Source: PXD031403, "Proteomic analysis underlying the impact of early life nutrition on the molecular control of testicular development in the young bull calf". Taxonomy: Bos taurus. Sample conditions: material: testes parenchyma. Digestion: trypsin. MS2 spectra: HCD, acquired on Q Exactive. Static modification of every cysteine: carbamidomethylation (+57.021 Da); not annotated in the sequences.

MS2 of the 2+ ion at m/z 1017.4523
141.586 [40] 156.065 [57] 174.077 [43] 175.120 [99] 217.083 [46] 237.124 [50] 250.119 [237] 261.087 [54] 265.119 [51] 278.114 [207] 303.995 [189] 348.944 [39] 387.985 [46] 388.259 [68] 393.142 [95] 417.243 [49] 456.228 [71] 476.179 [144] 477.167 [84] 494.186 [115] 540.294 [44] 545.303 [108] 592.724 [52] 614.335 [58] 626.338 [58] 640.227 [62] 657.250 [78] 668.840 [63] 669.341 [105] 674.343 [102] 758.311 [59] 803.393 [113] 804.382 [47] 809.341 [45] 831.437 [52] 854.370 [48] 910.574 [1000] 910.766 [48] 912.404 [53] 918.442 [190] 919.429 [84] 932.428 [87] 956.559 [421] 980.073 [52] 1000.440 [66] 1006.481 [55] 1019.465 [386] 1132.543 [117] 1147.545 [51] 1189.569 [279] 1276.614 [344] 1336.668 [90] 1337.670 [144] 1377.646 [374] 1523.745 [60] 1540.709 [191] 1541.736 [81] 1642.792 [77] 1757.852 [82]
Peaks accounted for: [(175.120, "y(1) +R"), (417.243, "y(3) +LE"), (545.303, "y(4) +Q"), (674.343, "y(5) +E"), (803.393, "y(6) +E"), (932.428, "y(7) +E"), (1019.465, "y(8) +S"), (1132.543, "y(9) +L"), (1189.569, "y(10) +G"), (1276.614, "y(11) +S"), (1377.646, "y(12) +T"), (1540.709, "y(13) +Y"), (278.114, "b(2) +NY"), (393.142, "b(3) +D"), (494.186, "b(4) +T"), (657.250, "b(5) +Y"), (758.311, "b(6) +T"), (261.087, "b(2)-NH3"), (476.179, "b(4)-H2O"), (477.167, "b(4)-NH3"), (640.227, "b(5)-NH3"), (250.119, "a(2)"), (217.083, "internal DT"), (237.124, "internal TY-CO"), (265.119, "internal TY")]
Proposed sequence: NYDTYTSGLSEEEQLER, 99%
Modifications: none | Molecular formula: C85H128N22O36 | Calculated monoisotopic mass: 2032.8862 Da | Share of listed intensity explained: 49% | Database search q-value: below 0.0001 | Neutral mass: 2032.890 Da | Stretches of unproven order: N1-Y2, L15-E16